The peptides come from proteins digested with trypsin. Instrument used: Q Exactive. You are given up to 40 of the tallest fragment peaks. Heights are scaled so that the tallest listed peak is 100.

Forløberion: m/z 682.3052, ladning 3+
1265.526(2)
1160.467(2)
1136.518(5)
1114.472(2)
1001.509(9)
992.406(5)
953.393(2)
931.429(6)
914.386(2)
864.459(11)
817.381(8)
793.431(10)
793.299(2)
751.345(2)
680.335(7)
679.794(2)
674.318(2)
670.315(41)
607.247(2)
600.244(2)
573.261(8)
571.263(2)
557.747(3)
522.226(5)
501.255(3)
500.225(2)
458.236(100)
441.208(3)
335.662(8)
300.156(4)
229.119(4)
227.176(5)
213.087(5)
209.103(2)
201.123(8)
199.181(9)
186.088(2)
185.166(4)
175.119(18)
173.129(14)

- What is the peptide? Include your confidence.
  TVDHM(ox)KDEAANFPDPADR
Assignment confidence: 0.99

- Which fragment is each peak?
  y4: 458.236
y6: 670.315
y1: 175.119
a2: 173.129
y7: 817.381
y6^2: 335.662
b2: 201.123
y5: 573.261
y8: 931.429
b9^2: 522.226
int. PD: 213.087
b10^2: 557.747
y4-NH3: 441.208
b10: 1114.472
b12-NH3^2: 679.794
int. AN: 186.088
b5: 600.244

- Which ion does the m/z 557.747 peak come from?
  Identity of m/z 557.747: b10^2 - the first 10 residues (TVDHMKDEAA), charge 2+.

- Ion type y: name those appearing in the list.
  y1, y4, y5, y6, y7 and y8.